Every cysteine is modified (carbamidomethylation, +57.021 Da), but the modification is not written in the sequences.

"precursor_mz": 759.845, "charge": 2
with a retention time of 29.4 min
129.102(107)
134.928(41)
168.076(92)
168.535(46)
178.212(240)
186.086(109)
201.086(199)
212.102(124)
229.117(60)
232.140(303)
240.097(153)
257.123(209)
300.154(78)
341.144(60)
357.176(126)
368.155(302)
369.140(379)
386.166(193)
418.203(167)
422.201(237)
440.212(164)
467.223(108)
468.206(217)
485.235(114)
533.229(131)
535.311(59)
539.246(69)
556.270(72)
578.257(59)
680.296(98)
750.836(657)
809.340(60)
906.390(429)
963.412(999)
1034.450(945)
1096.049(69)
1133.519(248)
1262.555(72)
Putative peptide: QGAEVAGPEFDAN[Deamidated]GR, 95%
Mods: deamidation on N13; Formula: C63H95N19O25; Calculated mass: 1517.6747 Da; Explained intensity: 85%; Backbone bonds with an ion: 11 of 14; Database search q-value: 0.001; Organism: Mycolicibacterium smegmatis; Precursor neutral mass: 1517.675 Da; Order not shown by the fragments: Q1-G2, A12-N13, G14-R15
Marked peaks:
mz,ion
232.140,y2 +GR
418.203,y4 +AN[Deamidated]
533.229,y5 +D
680.296,y6 +F
809.340,y7 +E
906.390,y8 +P
963.412,y9 +G
1034.450,y10 +A
1133.519,y11 +V
1262.555,y12 +E
186.086,b2 +QG
257.123,b3 +A
386.166,b4 +E
485.235,b5 +V
556.270,b6 +A
168.076,b2-H2O
240.097,b3-NH3
368.155,b4-H2O
369.140,b4-NH3
467.223,b5-H2O
468.206,b5-NH3
539.246,b6-NH3
750.836,precursor-H2O^2
201.086,int. AE
229.117,int. EV
300.154,int. AEV
357.176,int. GAEV

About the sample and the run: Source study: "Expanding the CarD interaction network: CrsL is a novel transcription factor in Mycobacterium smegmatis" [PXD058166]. Derived from Mycolicibacterium smegmatis. Conditions of this sample: material: cells; genotype: ApeB-FLAG; treatment: anhydrotetracycline induction; dose: 10 ng/mL anhydrotetracycline; time: stationary phase (24 h); medium: Middlebrook 7H9 with 0.2% glycerol and 0.05% Tween 80; extract: anti-FLAG immunoprecipitation eluate. Protein cleavage by trypsin. Instrument = Orbitrap Fusion Lumos; fragmentation = HCD.